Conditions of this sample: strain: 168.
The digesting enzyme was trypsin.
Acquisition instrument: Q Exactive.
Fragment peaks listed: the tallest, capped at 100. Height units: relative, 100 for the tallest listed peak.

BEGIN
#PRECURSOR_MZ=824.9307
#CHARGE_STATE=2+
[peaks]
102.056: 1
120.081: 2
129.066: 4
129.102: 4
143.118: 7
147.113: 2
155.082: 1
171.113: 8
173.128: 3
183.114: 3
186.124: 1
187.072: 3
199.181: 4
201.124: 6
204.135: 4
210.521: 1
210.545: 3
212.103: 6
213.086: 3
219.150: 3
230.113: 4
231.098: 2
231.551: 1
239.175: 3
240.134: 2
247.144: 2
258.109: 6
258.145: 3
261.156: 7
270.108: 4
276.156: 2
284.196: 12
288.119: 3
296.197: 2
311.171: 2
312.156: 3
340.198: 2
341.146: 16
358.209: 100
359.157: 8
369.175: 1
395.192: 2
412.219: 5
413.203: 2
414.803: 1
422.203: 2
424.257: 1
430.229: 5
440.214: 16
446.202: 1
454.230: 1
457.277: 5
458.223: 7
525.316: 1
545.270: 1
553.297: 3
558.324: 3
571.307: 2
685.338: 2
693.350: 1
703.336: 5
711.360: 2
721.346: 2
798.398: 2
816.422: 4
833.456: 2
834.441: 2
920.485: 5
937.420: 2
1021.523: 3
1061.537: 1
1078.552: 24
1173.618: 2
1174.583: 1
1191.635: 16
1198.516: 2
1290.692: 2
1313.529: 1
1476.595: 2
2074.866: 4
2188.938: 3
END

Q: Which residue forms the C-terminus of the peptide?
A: Lysine, written K.

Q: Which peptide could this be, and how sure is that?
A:
- AGETVLGTSFQTVPGGK	high

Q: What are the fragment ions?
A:
y4: 358.209
y11: 1078.552
y12: 1191.635
b4-H2O: 341.146
b5-H2O: 440.214
internal LG: 171.113
b4: 359.157
internal LG-CO: 143.118
b5: 458.223
y3: 261.156
b3: 258.109
internal TV: 201.124
internal PGG: 212.103
y9: 920.485
a5: 430.229
y5: 457.277
y2: 204.135
a3: 230.113
y1-H2O: 129.102
internal GET-H2O: 270.108
b2: 129.066
internal ET-H2O: 213.086
y6: 558.324
b6-H2O: 553.297
y10: 1021.523
internal GET: 288.119
internal TV-H2O: 183.114
internal GE: 187.072
internal TV-CO: 173.128
y4-H2O: 340.198
y1: 147.113
internal ET: 231.098
y8: 833.456
imm. F: 120.081
b6: 571.307
b9-H2O: 798.398
internal VPGG: 311.171
b8-H2O: 711.360
y12-H2O: 1173.618
y2-H2O: 186.124
internal PG: 155.082
y11-NH3: 1061.537
b12-H2O: 1174.583
imm. E: 102.056

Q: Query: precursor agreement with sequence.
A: The mass error is 0.0 ppm, as the calculated m/z is 824.9307.

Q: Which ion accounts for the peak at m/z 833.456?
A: The ion observed at m/z 833.456 is y8. It represents the last 8 residues (FQTVPGGK), charge 1+.

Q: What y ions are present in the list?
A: y1, y2, y3, y4, y5, y6, y8, y9, y10, y11 and y12.

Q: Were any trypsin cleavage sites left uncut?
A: None.